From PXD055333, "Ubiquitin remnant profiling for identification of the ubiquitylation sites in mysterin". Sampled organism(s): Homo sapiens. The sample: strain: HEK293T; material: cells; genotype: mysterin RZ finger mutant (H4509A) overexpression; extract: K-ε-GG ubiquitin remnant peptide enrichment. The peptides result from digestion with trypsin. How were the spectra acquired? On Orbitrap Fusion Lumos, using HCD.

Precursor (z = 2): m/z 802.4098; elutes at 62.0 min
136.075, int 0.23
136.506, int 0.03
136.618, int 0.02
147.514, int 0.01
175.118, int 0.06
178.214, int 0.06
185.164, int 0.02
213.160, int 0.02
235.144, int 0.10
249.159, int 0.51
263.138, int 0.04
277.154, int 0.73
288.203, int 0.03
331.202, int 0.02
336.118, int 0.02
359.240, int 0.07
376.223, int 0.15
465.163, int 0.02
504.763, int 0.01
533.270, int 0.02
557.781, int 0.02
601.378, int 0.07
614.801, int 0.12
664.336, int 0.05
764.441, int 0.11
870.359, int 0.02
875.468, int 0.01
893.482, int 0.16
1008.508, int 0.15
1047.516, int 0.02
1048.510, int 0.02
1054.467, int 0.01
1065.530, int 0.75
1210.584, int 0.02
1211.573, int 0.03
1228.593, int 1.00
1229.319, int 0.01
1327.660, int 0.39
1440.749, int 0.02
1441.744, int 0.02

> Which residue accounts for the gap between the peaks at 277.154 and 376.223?
Observed 99.069, residue mass 99.068, matched to valine (V).

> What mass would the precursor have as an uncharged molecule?
The expression (m/z − 1.00728) × 2 evaluates to 1602.805 Da.

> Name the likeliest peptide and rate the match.
YLVYGDEYK(+114.04)ALR, probability 99%

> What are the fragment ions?
* 136.075 = Imm-Y
* 175.118 = y1
* 185.164 = int LV-28
* 213.160 = int LV
* 235.144 = int VY-28
* 249.159 = a2
* 263.138 = int VY
* 277.154 = b2
* 288.203 = y2
* 336.118 = int YGD
* 359.240 = y3
* 376.223 = b3
* 465.163 = int YGDE
* 504.763 = y7^2+
* 533.270 = y8^2+
* 601.378 = y4
* 614.801 = y9^2+
* 664.336 = y10^2+
* 764.441 = y5
* 875.468 = y6-18
* 893.482 = y6
* 1008.508 = y7
* 1047.516 = y8-18
* 1048.510 = y8-17
* 1065.530 = y8
* 1210.584 = y9-18
* 1211.573 = y9-17
* 1228.593 = y9
* 1327.660 = y10
* 1440.749 = y11
* 1441.744 = y11 13C

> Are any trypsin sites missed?
Missed cleavages: none.

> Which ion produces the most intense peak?
Peak at m/z 1228.593, assigned y9: the last 9 residues (YGDEYKALR), charge 1+.

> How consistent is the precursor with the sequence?
Theory gives m/z 802.4094; the error is then +0.5 ppm.